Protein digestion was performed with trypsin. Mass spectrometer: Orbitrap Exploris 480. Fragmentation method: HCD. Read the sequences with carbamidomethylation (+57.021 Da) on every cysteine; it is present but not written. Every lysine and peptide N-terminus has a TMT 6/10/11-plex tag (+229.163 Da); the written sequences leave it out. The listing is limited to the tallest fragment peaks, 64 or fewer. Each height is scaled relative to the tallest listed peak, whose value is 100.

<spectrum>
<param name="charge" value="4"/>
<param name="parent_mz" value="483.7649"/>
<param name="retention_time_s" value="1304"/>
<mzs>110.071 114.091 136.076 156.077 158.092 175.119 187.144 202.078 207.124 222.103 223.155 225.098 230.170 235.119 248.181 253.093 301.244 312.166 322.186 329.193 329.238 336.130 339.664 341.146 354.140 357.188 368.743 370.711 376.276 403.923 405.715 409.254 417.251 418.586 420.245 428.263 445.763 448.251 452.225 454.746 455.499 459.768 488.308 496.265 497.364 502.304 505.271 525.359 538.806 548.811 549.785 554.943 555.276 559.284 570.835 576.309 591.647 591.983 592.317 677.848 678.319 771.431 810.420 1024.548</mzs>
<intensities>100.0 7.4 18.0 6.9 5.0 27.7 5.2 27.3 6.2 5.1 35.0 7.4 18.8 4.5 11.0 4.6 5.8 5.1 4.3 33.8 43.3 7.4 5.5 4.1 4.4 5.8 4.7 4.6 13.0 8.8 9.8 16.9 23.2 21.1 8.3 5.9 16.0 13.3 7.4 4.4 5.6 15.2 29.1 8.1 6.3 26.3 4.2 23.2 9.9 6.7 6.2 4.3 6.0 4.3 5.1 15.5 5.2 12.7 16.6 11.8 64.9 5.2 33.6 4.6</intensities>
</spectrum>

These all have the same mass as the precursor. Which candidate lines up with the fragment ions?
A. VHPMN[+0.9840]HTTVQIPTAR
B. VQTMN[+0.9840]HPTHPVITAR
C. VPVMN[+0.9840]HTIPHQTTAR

The answer is C.

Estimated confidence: high, 95%
Ion assignments: 175.119 y1, 448.251 y4, 576.309 y5, 357.188 y6++, 810.420 y7, 405.715 y7++, 1024.548 y9, 329.238 b1, 525.359 b3, 771.431 b5, 454.746 b6++, 505.271 b7++, 158.092 y1-NH3, 329.193 y3-H2O, 559.284 y5-NH3, 496.265 b7-H2O++, 301.244 a1, 497.364 a3, 336.130 internal-N[+0.9840]HT-H2O, 354.140 internal-N[+0.9840]HT, 110.071 imm H, 230.170 cleaved tag